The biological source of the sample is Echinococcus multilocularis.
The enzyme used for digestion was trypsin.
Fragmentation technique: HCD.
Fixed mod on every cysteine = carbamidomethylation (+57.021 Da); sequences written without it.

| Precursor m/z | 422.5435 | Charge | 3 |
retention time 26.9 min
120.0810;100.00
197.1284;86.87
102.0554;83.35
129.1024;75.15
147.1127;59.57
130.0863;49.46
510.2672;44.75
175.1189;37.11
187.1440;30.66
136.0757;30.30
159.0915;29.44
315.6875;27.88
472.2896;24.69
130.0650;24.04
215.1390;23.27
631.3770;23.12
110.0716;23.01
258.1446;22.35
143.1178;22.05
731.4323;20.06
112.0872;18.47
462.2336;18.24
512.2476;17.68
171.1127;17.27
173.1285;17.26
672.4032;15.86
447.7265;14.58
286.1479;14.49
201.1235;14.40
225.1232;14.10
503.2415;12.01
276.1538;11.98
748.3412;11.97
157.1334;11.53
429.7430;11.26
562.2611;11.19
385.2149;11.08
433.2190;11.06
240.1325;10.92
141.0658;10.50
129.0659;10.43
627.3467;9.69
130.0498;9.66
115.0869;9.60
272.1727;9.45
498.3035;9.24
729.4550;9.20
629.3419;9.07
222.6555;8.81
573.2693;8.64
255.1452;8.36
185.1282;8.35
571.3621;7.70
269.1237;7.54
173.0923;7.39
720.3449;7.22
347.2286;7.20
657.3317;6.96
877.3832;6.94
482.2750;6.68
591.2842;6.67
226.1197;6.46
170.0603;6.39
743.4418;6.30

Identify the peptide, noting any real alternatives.
ELERFEWEK
Certainty: firm
Competing matches: -

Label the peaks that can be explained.
imm. F = 120.0810; a1 = 102.0554; y1-H2O = 129.1024; y1 = 147.1127; y1-NH3 = 130.0863; b4-H2O = 510.2672; imm. W = 159.0915; a2 = 215.1390; y2-H2O = 258.1446; imm. R-NH3 = 112.0872; y3 = 462.2336; y7++ = 512.2476; y6++ = 447.7265; ER internal = 286.1479; b2-H2O = 225.1232; y7-H2O++ = 503.2415; y2 = 276.1538; ERFE internal = 562.2611; ERF internal = 433.2190; y4-H2O = 573.2693; b5-H2O = 657.3317

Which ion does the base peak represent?
m/z 120.0810 is imm. F: the immonium ion of phenylalanine.